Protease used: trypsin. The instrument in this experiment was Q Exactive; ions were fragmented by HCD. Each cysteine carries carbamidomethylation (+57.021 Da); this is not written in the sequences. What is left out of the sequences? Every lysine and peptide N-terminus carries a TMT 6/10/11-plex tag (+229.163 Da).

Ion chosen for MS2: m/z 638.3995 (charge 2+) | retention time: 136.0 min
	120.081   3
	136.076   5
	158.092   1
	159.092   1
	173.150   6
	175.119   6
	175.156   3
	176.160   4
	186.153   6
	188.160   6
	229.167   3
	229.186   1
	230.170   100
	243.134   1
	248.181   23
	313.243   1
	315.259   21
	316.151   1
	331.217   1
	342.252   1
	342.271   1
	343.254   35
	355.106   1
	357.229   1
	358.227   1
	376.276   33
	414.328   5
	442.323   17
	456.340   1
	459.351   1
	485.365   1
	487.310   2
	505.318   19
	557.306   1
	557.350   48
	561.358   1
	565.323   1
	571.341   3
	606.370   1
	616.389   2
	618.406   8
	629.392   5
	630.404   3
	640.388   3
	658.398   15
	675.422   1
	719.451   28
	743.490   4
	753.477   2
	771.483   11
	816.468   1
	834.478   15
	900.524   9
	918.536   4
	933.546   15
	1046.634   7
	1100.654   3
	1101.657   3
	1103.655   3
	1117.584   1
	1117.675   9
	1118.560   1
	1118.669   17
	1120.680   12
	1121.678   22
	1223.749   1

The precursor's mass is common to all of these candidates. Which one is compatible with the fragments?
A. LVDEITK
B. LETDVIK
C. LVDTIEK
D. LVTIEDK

C = LVDTIEK.

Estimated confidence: secure
Ions assigned:
whole tag: 230.170
b3: 557.350
b1: 343.254
y1: 376.276
y4: 719.451
a1: 315.259
y2: 505.318
b2: 442.323
y5: 834.478
y6: 933.546
b4: 658.398
b5: 771.483
b6: 900.524
y3: 618.406
a2: 414.328
precursor-18^2+: 629.392
a5: 743.490
b4-18: 640.388
a4: 630.404
y2-18: 487.310
b5-18: 753.477
VDT internal: 316.151
IE internal: 243.134
y5-18: 816.468